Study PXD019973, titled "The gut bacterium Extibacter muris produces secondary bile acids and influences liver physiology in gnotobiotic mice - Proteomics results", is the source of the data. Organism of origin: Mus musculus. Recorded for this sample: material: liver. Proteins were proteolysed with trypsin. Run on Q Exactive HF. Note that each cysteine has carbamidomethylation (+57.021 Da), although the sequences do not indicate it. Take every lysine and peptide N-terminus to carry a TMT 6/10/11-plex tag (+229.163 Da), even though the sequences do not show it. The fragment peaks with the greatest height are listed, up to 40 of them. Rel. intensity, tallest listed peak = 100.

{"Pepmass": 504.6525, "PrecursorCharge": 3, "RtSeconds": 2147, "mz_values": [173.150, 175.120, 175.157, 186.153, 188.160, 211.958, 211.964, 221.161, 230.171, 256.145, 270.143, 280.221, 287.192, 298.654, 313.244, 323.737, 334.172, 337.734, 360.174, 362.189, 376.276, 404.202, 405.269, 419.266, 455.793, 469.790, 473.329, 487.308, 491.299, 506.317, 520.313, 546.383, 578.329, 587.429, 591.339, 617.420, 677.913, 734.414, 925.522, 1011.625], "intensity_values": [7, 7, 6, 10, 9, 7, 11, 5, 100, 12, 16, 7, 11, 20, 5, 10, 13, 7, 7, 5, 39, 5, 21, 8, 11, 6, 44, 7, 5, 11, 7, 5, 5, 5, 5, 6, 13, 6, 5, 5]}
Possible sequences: {"KSYTTPK": 0.99}
Chemical formula: C61[13C]12H121N12[15N]3O18
Monoisotopic mass: 1510.9328 Da
Error: +1.9 ppm
Intensity explained: 45%
Bonds covered: 6 of 6
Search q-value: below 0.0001
Species: Mus musculus
Measured neutral mass: 1510.936 Da
Explained peaks: cleaved tag (230.171), y2 (473.329), y1 (376.276), b3++ (419.266), b2++ (337.734), b5++ (520.313), b4++ (469.790), b1 (587.429), y6 (925.522)